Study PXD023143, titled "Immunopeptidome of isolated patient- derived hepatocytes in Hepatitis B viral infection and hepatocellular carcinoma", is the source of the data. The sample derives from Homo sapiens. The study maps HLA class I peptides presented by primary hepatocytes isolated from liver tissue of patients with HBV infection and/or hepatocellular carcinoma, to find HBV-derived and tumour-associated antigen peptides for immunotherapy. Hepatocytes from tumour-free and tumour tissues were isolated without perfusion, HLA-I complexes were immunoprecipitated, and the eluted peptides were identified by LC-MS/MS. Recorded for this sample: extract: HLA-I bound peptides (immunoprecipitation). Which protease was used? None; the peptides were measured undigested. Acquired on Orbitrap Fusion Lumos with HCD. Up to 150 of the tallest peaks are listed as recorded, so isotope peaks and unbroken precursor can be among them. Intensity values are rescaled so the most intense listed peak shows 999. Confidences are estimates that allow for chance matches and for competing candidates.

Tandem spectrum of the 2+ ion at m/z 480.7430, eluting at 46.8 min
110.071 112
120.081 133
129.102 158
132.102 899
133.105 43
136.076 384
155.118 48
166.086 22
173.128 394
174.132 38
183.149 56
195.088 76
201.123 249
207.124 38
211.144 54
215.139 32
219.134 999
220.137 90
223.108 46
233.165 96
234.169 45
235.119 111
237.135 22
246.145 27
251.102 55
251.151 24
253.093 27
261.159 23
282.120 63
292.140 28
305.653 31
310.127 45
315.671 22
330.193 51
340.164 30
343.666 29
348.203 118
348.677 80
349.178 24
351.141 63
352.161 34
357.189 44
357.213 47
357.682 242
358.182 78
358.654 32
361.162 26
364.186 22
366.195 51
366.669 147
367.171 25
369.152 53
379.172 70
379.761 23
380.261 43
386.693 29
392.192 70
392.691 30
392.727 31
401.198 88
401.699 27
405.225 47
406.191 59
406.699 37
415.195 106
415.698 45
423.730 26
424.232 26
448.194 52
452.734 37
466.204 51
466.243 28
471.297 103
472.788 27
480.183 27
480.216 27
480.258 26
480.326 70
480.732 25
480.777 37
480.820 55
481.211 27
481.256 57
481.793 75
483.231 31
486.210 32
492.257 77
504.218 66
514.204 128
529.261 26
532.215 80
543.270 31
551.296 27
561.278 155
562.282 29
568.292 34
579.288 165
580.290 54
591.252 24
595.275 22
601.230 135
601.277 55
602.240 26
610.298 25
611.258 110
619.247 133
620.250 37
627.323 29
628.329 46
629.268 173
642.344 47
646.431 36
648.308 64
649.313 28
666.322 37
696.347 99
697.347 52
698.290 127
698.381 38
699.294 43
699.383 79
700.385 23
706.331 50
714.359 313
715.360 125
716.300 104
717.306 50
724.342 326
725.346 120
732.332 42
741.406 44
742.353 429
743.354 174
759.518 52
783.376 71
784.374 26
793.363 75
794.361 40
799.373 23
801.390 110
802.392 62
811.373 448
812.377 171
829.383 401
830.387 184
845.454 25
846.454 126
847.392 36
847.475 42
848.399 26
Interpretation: LPHGSSYSL
Assignment confidence: 99%
Also possible: nothing close
PTMs: none
Formula: C43H65N11O14
Matched intensity: 58%
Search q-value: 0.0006
From protein: Intersectin-2 (ITSN2, Q9NZM3)
Protein positions: 187-195
Explained peaks:
y2	219.134
y1	132.102
b8-H2O	811.373
b7	742.353
b8	829.383
immonium Y	136.076
b7-H2O	724.342
a7	714.359
y2-H2O	201.123
b8 isotope	830.387
b7 isotope	743.354
int(PHGSSY)	629.268
b8-H2O isotope	812.377
b6	579.288
b6-H2O	561.278
y7-H2O 2+	366.669
a7 isotope	715.360
b7-H2O isotope	725.346
b3	348.203
immonium H	110.071
int(PH)	235.119
a8	801.390
b8 2+	415.195
y2 isotope	220.137
b5	492.257
int(HG)	195.088
int(PHGS)	379.172
int(HGS)	282.120
a8 isotope	802.392
b8-H2O 2+	406.191
a2	183.149
int(SY)	251.102
b6 isotope	580.290
b2	211.144
int(HGSS)	369.152
int(PHGSS)	466.204
b3-H2O	330.193
b4	405.225
int(SY-CO)	223.108
b8 2+ isotope	415.698
y1 isotope	133.105
y7-H2O	732.332
int(PH-CO)	207.124
y8	847.392
b6-H2O isotope	562.282
int(PHG)	292.140
a6	551.296
y8 isotope	848.399
y7-H2O 2+ isotope	367.171
y6-H2O	595.275
y3-H2O	364.186